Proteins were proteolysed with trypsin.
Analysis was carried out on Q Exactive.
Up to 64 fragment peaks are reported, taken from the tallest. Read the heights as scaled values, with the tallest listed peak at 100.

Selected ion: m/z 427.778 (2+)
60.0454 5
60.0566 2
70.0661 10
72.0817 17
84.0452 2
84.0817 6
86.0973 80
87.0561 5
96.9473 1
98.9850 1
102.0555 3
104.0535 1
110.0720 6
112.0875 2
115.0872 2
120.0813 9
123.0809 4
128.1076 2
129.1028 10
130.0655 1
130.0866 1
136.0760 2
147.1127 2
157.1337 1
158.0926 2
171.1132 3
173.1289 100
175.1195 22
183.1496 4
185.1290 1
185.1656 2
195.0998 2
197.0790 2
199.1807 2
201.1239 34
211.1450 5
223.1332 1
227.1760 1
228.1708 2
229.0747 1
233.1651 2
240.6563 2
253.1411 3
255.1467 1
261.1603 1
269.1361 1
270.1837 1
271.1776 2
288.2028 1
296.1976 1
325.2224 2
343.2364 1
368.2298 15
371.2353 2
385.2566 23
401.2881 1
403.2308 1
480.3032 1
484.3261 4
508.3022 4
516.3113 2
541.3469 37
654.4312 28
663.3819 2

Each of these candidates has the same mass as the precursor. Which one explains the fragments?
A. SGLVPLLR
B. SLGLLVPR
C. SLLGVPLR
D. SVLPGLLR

Candidate C: SLLGVPLR.

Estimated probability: 99%
Peak assignments: y(1) 175.12 | y(2) 288.20 | y(3) 385.26 | y(4) 484.33 | y(5) 541.35 | y(5)^2 271.18 | y(6) 654.43 | b(2) 201.12 | y(1)-17 158.09 | y(3)-17 368.23 | b(3)-18 296.20 | a(1) 60.05 | a(2) 173.13 | int. LG 171.11 | int. PL-28 183.15 | int. LL-28 199.18 | int. PL 211.15 | int. LL 227.18 | int. LGV 270.18 | imm. P 70.07 | imm. V 72.08 | imm. L/I 86.10 | imm. R-17 112.09
Likely co-fragmented peptide: RLTHLFLLDR (3+, m/z 428.59): y(3) 403.23 | b(4) 508.30 | y(4) 516.31 | y(5) 663.38